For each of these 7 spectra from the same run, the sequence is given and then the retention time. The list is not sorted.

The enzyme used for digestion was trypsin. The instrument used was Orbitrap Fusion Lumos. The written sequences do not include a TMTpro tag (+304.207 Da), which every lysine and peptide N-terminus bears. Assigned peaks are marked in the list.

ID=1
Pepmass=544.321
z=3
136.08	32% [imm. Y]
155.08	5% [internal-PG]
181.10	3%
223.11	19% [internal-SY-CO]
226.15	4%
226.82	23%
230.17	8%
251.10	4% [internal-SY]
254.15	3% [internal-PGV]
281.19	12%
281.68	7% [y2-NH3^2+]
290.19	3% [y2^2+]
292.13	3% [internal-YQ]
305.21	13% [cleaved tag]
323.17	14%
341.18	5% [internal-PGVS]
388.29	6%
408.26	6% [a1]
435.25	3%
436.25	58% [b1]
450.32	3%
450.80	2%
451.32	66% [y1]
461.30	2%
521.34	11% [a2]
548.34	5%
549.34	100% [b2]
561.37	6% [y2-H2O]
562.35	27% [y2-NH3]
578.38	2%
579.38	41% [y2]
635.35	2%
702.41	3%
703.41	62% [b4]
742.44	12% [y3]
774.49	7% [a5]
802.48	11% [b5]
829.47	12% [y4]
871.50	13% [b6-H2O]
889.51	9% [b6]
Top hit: MIPGVSYQK
Reliability: confident
Alternatives: none found
RT (min): 66.8

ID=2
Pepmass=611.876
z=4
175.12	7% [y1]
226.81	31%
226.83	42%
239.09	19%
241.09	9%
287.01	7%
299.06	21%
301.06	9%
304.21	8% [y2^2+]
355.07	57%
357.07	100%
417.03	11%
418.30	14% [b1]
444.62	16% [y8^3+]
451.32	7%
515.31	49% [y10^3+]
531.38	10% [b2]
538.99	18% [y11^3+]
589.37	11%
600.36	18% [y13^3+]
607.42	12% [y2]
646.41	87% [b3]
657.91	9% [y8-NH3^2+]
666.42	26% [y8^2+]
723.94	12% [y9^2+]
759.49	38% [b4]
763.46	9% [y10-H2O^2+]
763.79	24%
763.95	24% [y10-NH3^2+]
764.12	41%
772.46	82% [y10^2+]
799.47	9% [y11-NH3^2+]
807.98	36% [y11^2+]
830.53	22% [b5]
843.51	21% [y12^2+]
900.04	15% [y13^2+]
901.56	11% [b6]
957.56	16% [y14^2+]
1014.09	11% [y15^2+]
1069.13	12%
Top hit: LLDLAAPDIIVRNEKR
Reliability: confident
Alternatives: none found
RT (min): 82.0

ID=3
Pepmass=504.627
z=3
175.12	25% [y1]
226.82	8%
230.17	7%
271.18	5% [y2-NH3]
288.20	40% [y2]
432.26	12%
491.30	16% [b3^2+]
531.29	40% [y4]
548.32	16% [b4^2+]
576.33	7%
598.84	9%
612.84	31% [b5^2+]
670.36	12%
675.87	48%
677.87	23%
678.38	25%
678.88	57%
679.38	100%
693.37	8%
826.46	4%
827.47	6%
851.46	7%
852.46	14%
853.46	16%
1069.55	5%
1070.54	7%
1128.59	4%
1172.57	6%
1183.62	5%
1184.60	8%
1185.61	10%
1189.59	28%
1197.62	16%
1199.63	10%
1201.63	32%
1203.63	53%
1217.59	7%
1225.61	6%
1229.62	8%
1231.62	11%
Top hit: KEDNELR
Reliability: probable
Alternatives: none found
RT (min): 35.1

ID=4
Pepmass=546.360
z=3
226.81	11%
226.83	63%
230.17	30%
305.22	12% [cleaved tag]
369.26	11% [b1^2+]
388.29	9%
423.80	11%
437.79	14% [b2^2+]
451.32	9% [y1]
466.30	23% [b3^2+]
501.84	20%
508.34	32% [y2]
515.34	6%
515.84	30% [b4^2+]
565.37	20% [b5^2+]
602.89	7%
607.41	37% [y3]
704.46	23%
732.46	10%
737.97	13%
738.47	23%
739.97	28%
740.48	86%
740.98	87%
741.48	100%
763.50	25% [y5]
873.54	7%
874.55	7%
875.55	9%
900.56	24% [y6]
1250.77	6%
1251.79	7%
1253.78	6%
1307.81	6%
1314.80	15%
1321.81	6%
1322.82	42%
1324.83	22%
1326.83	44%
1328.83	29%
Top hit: KHGVVGK
Reliability: confident
Alternatives: none found
RT (min): 37.3

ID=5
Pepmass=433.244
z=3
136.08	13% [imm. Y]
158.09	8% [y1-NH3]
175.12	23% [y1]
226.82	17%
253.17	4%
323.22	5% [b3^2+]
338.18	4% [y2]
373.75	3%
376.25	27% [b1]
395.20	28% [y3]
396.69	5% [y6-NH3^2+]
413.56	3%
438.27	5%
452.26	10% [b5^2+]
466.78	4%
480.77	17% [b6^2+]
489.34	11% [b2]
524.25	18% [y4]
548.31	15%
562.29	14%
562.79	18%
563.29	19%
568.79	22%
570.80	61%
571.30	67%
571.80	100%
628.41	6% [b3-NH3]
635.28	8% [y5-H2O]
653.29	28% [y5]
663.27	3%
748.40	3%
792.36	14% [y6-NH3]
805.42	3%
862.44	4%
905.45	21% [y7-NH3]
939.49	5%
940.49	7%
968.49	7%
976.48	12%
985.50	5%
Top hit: ALREEGYR
Reliability: confident
Alternatives: none found
RT (min): 34.3

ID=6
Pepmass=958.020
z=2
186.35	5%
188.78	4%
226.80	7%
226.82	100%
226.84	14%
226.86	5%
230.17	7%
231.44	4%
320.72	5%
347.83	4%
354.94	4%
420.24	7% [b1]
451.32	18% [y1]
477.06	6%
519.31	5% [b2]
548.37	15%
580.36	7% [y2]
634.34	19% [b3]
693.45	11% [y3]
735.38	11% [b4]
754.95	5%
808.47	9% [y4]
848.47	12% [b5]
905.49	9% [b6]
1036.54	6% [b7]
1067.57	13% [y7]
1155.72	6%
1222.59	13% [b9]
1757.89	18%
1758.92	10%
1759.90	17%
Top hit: DVDTLGMADIEK
Reliability: confident
Alternatives: none found
RT (min): 72.1

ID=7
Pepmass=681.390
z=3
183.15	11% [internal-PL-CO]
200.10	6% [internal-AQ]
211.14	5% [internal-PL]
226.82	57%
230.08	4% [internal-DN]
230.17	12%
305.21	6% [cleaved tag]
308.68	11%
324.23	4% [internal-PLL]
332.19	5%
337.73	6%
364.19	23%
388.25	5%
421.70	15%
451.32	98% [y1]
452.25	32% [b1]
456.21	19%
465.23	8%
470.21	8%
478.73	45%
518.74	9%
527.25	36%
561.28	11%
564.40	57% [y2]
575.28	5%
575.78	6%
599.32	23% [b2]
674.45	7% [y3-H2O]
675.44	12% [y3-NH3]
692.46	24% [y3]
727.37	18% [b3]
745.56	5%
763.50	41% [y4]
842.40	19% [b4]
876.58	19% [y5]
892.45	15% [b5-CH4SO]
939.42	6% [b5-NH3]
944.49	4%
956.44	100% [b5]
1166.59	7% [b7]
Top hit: M(+15.99)FQDNPLLAQLK
Reliability: confident
Alternatives: none found
RT (min): 82.9